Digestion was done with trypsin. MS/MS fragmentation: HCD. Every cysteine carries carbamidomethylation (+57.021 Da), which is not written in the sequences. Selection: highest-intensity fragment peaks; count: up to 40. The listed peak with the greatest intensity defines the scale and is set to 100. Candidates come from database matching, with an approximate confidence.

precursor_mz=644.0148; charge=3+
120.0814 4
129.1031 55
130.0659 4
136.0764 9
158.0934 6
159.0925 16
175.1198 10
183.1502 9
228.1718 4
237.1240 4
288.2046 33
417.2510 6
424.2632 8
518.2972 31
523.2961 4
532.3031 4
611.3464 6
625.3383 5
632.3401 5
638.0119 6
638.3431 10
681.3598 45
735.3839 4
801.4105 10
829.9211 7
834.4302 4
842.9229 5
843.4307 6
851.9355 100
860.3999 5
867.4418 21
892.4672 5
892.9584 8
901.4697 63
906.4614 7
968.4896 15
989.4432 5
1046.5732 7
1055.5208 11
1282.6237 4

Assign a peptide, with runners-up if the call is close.
KVTYRNLSTWYTELR
Confidence: 99%

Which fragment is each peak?
136.08 [imm Y], 158.09 [y1-17], 159.09 [imm W], 175.12 [y1], 228.17 [b2], 288.20 [y2], 417.25 [y3], 518.30 [y4], 523.30 [b9-18^2], 532.30 [b9^2], 625.34 [b10^2], 638.01 [precursor-18^3], 638.34 [precursor-17^3], 681.36 [y5], 801.41 [y12^2], 842.92 [y13-18^2], 843.43 [y13-18^2 M+1], 851.94 [y13^2], 867.44 [y6], 892.47 [y14-18^2], 892.96 [y14-17^2], 901.47 [y14^2], 968.49 [y7], 1046.57 [b9-17], 1055.52 [y8]

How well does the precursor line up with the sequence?
The calculated value is m/z 644.0109, and the resulting error is +6.1 ppm.

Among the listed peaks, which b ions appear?
b2, b9 and b10.

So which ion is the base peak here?
The m/z 851.9355 peak is y13^2, meaning the last 13 residues (TYRNLSTWYTELR), charge 2+.